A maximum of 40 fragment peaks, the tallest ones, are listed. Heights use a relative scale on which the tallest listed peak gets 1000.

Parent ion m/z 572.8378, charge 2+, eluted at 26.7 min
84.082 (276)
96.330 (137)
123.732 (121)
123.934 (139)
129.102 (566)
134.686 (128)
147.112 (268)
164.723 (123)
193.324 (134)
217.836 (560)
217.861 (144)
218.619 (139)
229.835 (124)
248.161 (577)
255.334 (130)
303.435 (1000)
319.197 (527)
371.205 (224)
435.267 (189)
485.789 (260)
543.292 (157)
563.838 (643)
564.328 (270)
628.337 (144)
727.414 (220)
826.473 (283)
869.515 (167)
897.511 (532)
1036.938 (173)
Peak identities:
mz,ion
147.112,y1
248.161,y2
319.197,y3
371.205,b3
628.337,b5
727.414,b6
826.473,b7
897.511,b8
129.102,y1-H2O
485.789,y9-H2O 2+
869.515,a8
563.838,parent-H2O 2+
564.328,parent-NH3 2+
84.082,immonium K-NH3
Hits:
* RVDEKVVATK | 0.99
PTMs: none
Elemental formula: C49H89N15O16
Mass error: -0.1 ppm
Explained intensity: 59%
Bond coverage: 6 of 9
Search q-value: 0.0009
Species: Drosophila virilis
Measured neutral mass: 1143.661 Da

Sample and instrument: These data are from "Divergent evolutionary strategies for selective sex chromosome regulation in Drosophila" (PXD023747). Material from Drosophila virilis was analysed. The study asks how the dosage compensation complex selects X-chromosome binding sites in Drosophila virilis compared with D. melanogaster. FLAG-tagged virilis MSL2 was affinity-purified and its interacting proteins identified by label-free mass spectrometry against FLAG-only control pull-downs, with 4 biological replicates each. Sample details: treatment: FLAG-only control pull-down; extract: anti-FLAG affinity purification, on-bead tryptic digest. Protease for the digest: trypsin. The instrument was Q Exactive HF, and the fragmentation method was HCD.